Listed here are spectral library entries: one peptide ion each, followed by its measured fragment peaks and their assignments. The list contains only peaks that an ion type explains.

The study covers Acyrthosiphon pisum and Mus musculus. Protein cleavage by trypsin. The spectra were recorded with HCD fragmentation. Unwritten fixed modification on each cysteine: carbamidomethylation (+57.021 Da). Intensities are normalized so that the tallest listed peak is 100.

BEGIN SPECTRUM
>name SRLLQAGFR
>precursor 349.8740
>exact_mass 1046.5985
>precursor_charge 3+
#,mz,Height,assignment
1,598.367,18,b5
2,578.305,13,y5
3,570.372,10,a5
4,561.278,63,y5-NH3
5,470.309,72,b4
6,450.246,93,y4
7,442.314,46,a4
8,433.219,9,y4-NH3
9,379.209,79,y3
10,362.182,14,y3-NH3
11,357.225,85,b3
12,340.198,9,b3-NH3
13,329.230,38,a3
14,322.188,15,y2
15,305.161,18,y2-NH3
16,244.141,100,b2
17,227.114,67,b2-NH3
18,205.097,8,int. GF
19,177.102,27,int. GF-CO
20,175.119,59,y1
21,158.092,26,y1-NH3
22,129.066,8,int. AG
23,120.081,68,Imm-F
24,112.087,10,Imm-R-NH3
END SPECTRUM
Reliability: 99%

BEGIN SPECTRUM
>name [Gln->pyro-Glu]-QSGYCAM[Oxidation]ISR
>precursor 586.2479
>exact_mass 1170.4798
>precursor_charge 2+
#,mz,Height,assignment
1,753.338,22,y6
2,689.339,58,y6-CH4SO
3,593.307,21,y5
4,529.309,39,y5-CH4SO
5,522.270,11,y4
6,458.272,15,y4-CH4SO
7,419.156,7,b4
8,391.161,18,a4
9,375.235,12,y3
10,262.151,18,y2
11,245.124,4,y2-NH3
12,199.071,3,b2
13,181.061,6,b2-H2O
14,175.119,25,y1
15,158.092,3,y1-NH3
16,136.076,100,Imm-Y
17,133.043,14,Imm-C(cam)
END SPECTRUM
Reliability: 99%